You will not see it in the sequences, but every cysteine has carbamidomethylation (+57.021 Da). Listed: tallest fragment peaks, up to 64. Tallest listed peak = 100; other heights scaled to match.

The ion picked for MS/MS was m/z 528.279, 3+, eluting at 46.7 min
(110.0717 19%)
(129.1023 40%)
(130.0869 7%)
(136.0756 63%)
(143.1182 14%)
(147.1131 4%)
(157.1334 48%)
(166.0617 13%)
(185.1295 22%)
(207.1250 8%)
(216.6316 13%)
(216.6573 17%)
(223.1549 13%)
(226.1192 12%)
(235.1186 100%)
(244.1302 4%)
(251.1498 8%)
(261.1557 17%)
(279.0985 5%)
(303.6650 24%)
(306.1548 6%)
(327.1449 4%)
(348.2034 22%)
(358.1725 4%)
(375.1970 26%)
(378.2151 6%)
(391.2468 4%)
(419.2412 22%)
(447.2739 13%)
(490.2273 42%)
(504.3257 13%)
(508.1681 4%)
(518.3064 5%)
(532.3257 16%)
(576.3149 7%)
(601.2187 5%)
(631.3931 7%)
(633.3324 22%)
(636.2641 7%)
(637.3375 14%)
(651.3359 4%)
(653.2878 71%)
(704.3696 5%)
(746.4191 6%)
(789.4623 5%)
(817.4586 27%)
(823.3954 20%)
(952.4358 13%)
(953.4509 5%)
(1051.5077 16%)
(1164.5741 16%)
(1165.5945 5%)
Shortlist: {"IAPHLVEGIYDNNK": "confident"}
Mods: none; Share of listed intensity explained: 80%; Bond coverage: 12 of 13; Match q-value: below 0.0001; Protein: Penicillin-binding protein PBP2B (pbp2b, A0AAX1JZC5); Location: 550-563; Taxon: Streptococcus mutans; Precursor neutral mass: 1581.815 Da
Peak assignments:
mz,ion
147.1131,y1
261.1557,y2
375.1970,y3
490.2273,y4
653.2878,y5
327.1449,y5^2
823.3954,y7
952.4358,y8
1051.5077,y9
651.3359,y11^2
185.1295,b2
419.2412,b4
532.3257,b5
631.3931,b6
817.4586,b8
129.1023,y1-H2O
130.0869,y1-NH3
244.1302,y2-NH3
358.1725,y3-NH3
636.2641,y5-NH3
157.1334,a2
391.2468,a4
789.4623,a8
207.1250,int(PH-CO)
223.1549,int(HL-CO)
235.1186,int(PH)
251.1498,int(HL)
279.0985,int(YD)
306.1548,int(APH)
348.2034,int(PHL)
447.2739,int(PHLV)
576.3149,int(PHLVE)
633.3324,int(PHLVEG)
110.0717,H immonium
136.0756,Y immonium

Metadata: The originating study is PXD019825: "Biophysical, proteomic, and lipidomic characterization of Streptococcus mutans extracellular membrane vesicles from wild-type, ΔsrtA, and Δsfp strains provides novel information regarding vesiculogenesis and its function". The sample analysed here came from Streptococcus mutans serotype C. Conditions of this sample: material: cytoplasmic membrane; medium: Terleckyj defined medium; genotype: wild type. The sample was digested using trypsin. The instrument was Q Exactive HF.